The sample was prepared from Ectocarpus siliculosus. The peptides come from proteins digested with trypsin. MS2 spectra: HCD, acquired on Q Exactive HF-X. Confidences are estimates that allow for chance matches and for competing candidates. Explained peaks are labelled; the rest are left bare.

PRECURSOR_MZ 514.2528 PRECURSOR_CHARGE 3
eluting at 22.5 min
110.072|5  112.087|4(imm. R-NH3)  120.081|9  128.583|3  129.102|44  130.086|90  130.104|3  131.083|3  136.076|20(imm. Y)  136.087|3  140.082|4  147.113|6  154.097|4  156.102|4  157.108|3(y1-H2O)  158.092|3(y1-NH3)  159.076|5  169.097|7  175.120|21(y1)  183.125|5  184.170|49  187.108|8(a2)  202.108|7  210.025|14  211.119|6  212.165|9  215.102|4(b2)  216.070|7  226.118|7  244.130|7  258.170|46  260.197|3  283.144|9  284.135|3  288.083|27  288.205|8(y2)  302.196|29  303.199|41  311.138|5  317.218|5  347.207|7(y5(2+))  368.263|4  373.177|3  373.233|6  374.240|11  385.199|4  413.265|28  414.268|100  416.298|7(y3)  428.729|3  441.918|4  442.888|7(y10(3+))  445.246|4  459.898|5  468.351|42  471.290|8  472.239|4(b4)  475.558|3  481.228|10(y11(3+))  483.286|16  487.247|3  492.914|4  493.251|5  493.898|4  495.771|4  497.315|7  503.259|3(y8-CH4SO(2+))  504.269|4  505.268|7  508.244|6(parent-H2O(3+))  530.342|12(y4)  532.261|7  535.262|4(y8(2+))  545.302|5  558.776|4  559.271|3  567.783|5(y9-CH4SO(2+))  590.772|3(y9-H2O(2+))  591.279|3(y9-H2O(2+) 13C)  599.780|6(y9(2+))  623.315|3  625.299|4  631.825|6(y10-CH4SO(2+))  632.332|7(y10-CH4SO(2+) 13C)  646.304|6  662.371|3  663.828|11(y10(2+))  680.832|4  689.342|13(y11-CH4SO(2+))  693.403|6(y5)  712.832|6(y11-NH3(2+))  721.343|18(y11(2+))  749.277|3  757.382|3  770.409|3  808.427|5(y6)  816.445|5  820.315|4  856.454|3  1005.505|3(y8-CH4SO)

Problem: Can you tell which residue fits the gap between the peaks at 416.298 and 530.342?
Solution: Measured gap 114.044 versus residue mass 114.043: a match to asparagine (N).

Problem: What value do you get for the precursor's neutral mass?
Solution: 1539.737 Da, the result of (m/z minus 1.00728) times 3.

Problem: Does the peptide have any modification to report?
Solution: Yes, the peptide has oxidation on M6.

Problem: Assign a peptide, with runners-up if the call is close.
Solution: VDKENM[Oxidation]DYNKLR
Reliability: 99%